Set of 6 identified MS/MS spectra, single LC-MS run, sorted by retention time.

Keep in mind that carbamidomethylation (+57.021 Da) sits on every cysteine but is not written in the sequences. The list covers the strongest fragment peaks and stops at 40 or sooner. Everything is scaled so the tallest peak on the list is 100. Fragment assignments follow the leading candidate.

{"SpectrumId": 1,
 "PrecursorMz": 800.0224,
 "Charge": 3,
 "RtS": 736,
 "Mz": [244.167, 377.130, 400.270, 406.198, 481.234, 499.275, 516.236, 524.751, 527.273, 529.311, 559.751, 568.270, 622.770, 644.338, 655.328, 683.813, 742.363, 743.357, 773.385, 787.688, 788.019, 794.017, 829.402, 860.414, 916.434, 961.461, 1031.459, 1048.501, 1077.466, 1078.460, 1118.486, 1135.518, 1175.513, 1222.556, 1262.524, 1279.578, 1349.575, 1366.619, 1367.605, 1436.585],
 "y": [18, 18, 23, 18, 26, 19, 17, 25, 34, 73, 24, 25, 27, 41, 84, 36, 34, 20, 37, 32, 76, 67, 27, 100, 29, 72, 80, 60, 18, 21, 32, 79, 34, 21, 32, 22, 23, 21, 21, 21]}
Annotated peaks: y2 at 244.167, y3 at 400.270, y4 at 529.311, y5 at 644.338, y6 at 773.385, y7 at 860.414, y8 at 961.461, y8²⁺ at 481.234, y9 at 1048.501, y9²⁺ at 524.751, y10 at 1135.518, y10²⁺ at 568.270, y11 at 1222.556, y12 at 1279.578, y13 at 1366.619, y13²⁺ at 683.813, b4 at 527.273, b5 at 655.328, b6 at 742.363, b7 at 829.402, b8 at 916.434, b9 at 1031.459, b9²⁺ at 516.236, b10 at 1118.486, b10²⁺ at 559.751, b11 at 1175.513, b12 at 1262.524, b13 at 1349.575, b14 at 1436.585, b20²⁺ at 1077.466, b7-H2O²⁺ at 406.198, b12-H2O²⁺ at 622.770, a4 at 499.275, prec-NH3³⁺ at 794.017, int. SSSD at 377.130
First choice: RQNQQSSSDSGSSSTSEDERPK isolated at M+1 [99%]
Molecular formula: C90H149N33O44 | Calculated monoisotopic mass: 2396.0436 Da | Protein: Serine/arginine repetitive matrix protein 1 (Srrm1, Q52KI8) | Measured neutral mass: 2397.045 Da (M+1 peak)

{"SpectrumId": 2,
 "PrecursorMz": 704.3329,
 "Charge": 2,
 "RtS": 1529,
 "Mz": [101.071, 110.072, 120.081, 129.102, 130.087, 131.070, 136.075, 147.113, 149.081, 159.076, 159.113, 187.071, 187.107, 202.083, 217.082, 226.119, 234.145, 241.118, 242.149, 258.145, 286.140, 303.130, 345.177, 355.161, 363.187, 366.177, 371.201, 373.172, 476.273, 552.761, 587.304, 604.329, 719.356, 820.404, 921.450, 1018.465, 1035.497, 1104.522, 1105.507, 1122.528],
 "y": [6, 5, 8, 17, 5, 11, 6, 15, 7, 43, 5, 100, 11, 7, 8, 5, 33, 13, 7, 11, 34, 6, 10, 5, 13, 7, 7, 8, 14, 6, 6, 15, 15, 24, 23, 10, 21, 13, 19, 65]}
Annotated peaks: y1 at 147.113, y2 at 234.145, y3 at 363.187, y4 at 476.273, y5 at 604.329, y6 at 719.356, y7 at 820.404, y8 at 921.450, y9 at 1035.497, y10 at 1122.528, b2 at 187.071, b3 at 286.140, b4 at 373.172, y1-H2O at 129.102, y1-NH3 at 130.087, y3-H2O at 345.177, y5-NH3 at 587.304, y9-NH3 at 1018.465, y10-H2O at 1104.522, y10-NH3 at 1105.507, y10-H2O²⁺ at 552.761, b4-H2O at 355.161, a2 at 159.076, a3 at 258.145, int. VS-CO at 159.113, int. VS at 187.107, int. SN at 202.083, int. TN(+0.98) at 217.082, int. QL at 242.149, int. SNT at 303.130, Q immonium at 101.071
First choice: DAVSNTTN(+0.98)QLESK [99%]
Molecular formula: C56H94N16O26 | Calculated monoisotopic mass: 1406.6525 Da | Protein: Kinectin (Ktn1, Q61595) | Measured neutral mass: 1406.651 Da

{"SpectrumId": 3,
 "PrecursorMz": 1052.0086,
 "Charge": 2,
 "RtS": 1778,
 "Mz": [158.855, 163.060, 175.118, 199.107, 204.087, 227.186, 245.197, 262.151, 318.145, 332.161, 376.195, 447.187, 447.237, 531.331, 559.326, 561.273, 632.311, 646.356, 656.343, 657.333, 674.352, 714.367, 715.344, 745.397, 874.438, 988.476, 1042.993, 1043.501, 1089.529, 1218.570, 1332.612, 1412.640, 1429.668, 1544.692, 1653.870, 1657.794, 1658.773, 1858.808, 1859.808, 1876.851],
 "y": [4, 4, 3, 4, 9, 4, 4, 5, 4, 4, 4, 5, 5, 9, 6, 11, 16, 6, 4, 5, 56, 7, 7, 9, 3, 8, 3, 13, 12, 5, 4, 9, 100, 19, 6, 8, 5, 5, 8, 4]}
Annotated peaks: y1 at 175.118, y2 at 262.151, y3 at 376.195, y4 at 447.237, y5 at 561.273, y6 at 632.311, y7 at 745.397, y8 at 874.438, y9 at 988.476, y10 at 1089.529, y11 at 1218.570, y12 at 1332.612, y13 at 1429.668, y13²⁺ at 715.344, y14 at 1544.692, y15 at 1657.794, b4 at 559.326, b5 at 674.352, y13-NH3 at 1412.640, y16-NH3 at 1858.808, b5-H2O at 656.343, b5-NH3 at 657.333, a4 at 531.331, a5 at 646.356, prec-H2O²⁺ at 1042.993, prec-NH3²⁺ at 1043.501, int. VW(+31.99) at 318.145, int. W(+31.99)L at 332.161, int. W(+31.99)LD at 447.187, y16-NH3+i at 1859.808
First choice: KVW(+31.99)LDPNETNEIANANSR [85%]
Molecular formula: C88H139N27O33 | Calculated monoisotopic mass: 2102.0029 Da | Protein: Large ribosomal subunit protein eL19 (Rpl19, P84099) | Measured neutral mass: 2102.003 Da

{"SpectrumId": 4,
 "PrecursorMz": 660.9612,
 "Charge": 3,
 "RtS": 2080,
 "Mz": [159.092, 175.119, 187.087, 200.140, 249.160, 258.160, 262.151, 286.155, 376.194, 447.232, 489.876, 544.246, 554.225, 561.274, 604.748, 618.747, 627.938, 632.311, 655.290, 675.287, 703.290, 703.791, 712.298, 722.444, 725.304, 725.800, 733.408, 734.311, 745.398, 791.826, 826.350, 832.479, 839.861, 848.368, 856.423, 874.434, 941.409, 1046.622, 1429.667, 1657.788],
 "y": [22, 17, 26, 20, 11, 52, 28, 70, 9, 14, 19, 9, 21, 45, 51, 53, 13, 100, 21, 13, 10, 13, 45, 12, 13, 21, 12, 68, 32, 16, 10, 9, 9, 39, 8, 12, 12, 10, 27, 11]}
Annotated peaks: y1 at 175.119, y2 at 262.151, y3 at 376.194, y4 at 447.232, y5 at 561.274, y6 at 632.311, y7 at 745.398, y8 at 874.434, y13 at 1429.667, y14²⁺ at 791.826, y15²⁺ at 848.368, y16²⁺ at 941.409, y16³⁺ at 627.938, b2 at 286.155, y5-NH3 at 544.246, y8-H2O at 856.423, y15-NH3²⁺ at 839.861, a2 at 258.160, prec-NH3³⁺ at 655.290, W immonium at 159.092
First choice: VWLDPNETNEIANANSR, carrying a calcium ion in place of two protons (+37.947 Da) at an undetermined site [90%]
Protein: Large ribosomal subunit protein eL19 (Rpl19, P84099) | Measured neutral mass: 1979.862 Da

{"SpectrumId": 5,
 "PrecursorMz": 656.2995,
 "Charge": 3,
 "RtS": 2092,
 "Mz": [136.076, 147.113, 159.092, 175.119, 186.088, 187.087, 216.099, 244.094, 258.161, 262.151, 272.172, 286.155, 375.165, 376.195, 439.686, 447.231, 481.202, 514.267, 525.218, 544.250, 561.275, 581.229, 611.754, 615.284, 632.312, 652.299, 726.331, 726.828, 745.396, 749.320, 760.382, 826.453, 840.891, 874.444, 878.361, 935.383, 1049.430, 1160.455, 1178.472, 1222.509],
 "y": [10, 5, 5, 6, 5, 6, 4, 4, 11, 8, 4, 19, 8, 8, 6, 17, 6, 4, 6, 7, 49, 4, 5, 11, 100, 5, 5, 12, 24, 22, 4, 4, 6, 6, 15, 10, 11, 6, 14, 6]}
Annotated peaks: y1 at 175.119, y2 at 262.151, y3 at 376.195, y4 at 447.231, y5 at 561.275, y6 at 632.312, y7 at 745.396, y8 at 874.444, b2 at 286.155, b6 at 749.320, b7 at 878.361, y5-NH3 at 544.250, y6-NH3 at 615.284, a2 at 258.161, int. AN at 186.088, int. TN at 216.099, int. NE at 244.094, W immonium at 159.092
First choice: VWLDPNETNEIANANSR + an aluminium ion in place of three protons (+23.958 Da) (site open) [90%]
Protein: Large ribosomal subunit protein eL19 (Rpl19, P84099) | Measured neutral mass: 1965.877 Da

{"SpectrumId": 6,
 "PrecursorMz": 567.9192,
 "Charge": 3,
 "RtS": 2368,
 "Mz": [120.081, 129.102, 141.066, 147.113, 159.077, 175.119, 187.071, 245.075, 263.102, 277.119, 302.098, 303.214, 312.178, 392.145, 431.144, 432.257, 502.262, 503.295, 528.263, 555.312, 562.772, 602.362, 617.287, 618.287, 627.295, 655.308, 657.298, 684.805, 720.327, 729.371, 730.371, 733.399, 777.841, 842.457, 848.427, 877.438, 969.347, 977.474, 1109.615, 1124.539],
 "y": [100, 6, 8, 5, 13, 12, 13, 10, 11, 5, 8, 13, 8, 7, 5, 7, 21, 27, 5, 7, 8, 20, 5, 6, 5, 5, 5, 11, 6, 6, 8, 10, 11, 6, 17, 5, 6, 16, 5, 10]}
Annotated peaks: y1 at 175.119, y2 at 303.214, y3 at 432.257, y4 at 503.295, y5 at 602.362, y6 at 733.399, y7 at 848.427, y8 at 977.474, y9 at 1124.539, y9²⁺ at 562.772, y10²⁺ at 627.295, y11²⁺ at 684.805, y12²⁺ at 720.327, y13²⁺ at 777.841, b2 at 263.102, b8 at 969.347, y10-H2O²⁺ at 618.287, int. N(+0.98)A-CO at 159.077, int. N(+0.98)A at 187.071, int. DE at 245.075, int. EF at 277.119, int. N(+0.98)AD at 302.098, int. DEF at 392.145, int. N(+0.98)ADE at 431.144, F immonium at 120.081
First choice: FN(+0.98)ADEFEDMVAEKR [99%]
Molecular formula: C73H108N18O27S | Calculated monoisotopic mass: 1700.7352 Da | Measured neutral mass: 1700.736 Da

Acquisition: The sample is from Mus musculus. Streptavidin bead pull-down of biotinylated proteins from TurboID-MFN2 expressing cells; LC-MS/MS on Q Exactive. The sample: strain: B16F10; material: cells; genotype: stable expression of TurboID-MFN2; extract: streptavidin pull-down of biotinylated proteins. Protease: trypsin. The mass spectrometer used was Q Exactive, with HCD as the fragmentation method.